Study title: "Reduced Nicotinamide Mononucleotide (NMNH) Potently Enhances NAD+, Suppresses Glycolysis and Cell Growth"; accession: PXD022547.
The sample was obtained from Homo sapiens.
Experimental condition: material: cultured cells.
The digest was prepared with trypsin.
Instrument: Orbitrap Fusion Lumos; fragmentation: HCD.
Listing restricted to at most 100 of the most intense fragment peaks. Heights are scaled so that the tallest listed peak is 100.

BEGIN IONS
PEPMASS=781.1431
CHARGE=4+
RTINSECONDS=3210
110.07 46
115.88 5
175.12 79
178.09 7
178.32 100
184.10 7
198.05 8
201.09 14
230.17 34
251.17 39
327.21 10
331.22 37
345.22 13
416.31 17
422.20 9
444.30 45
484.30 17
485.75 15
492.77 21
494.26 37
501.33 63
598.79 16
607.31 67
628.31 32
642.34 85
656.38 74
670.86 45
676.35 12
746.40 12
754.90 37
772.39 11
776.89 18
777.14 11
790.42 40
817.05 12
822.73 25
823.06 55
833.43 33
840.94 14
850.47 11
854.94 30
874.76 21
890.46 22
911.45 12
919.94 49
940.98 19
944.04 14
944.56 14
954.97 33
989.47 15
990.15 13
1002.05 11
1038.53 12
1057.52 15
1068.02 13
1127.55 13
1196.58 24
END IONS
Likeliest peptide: (tmt)-TLPN(deam)GRDALDGPAAEAEPEHSFDGLRR
Certainty: probable, 95%
Mods: a TMT 6/10/11-plex tag on the N-terminus and deamidation on N4
Precursor error: +0.2 ppm
Matched intensity: 75%
Organism: Homo sapiens
Measured neutral mass: 3120.543 Da
Labelled peaks: y1 at 175.12; y4 at 501.33; y4++ at 251.17; y8++ at 494.26; y10++ at 607.31; y17++ at 919.94; y23+++ at 822.73; b1 at 331.22; b2 at 444.30; b4 at 656.38; b7++ at 492.77; b10++ at 642.34; b11++ at 670.86; b13++ at 754.90; b14++ at 790.42; b15++ at 854.94; b16++ at 890.46; b17++ at 954.97; b19++ at 1068.02; y4-NH3 at 484.30; y6-NH3 at 746.40; y7-NH3 at 833.43; y8-NH3++ at 485.75; y10-NH3 at 1196.58; y10-NH3++ at 598.79; b20-H2O++ at 1127.55; a2 at 416.31; prec-NH3++++ at 776.89; internal AE at 201.09; internal GLR at 327.21; immonium H at 110.07; intact tag at 230.17; prec-NH3++++ M+1 at 777.14; y23+++ M+1 at 823.06